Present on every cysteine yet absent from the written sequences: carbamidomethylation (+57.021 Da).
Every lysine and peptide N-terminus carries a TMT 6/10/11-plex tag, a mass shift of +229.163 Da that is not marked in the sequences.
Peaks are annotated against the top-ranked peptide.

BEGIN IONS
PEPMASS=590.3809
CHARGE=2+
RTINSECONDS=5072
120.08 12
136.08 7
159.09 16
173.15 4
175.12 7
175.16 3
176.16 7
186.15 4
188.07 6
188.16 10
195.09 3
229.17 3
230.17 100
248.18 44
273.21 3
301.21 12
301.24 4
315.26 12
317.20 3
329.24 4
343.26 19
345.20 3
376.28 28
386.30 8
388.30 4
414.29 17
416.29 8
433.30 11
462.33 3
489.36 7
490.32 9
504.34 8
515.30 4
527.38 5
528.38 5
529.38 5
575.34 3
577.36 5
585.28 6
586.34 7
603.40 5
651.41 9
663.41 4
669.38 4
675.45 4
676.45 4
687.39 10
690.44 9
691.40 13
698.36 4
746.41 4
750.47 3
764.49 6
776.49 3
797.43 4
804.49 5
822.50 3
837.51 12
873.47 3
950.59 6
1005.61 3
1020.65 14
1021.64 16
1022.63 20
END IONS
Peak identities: 136.08 is immonium Y, 230.17 is intact tag, 315.26 is a1, 343.26 is b1, 376.28 is y1, 386.30 is a2, 414.29 is b2, 433.30 is y2, 490.32 is y3, 577.36 is b3, 603.40 is y4, 690.44 is b4, 776.49 is a6, 804.49 is b6, 837.51 is y6
Likeliest peptide: IAYLGGK
Estimated probability: 98%
Runners-up: none
Mass error: +3.7 ppm
Intensity explained: 42%
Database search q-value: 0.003
Protein: Type II iodothyronine deiodinase (Dio2, Q9Z1Y9)
Species: Mus musculus
Measured neutral mass: 1178.747 Da

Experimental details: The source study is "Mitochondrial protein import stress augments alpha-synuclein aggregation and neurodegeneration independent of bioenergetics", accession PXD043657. The biological source of the sample is Mus musculus. Digestion: trypsin. MS used: Orbitrap Fusion Lumos.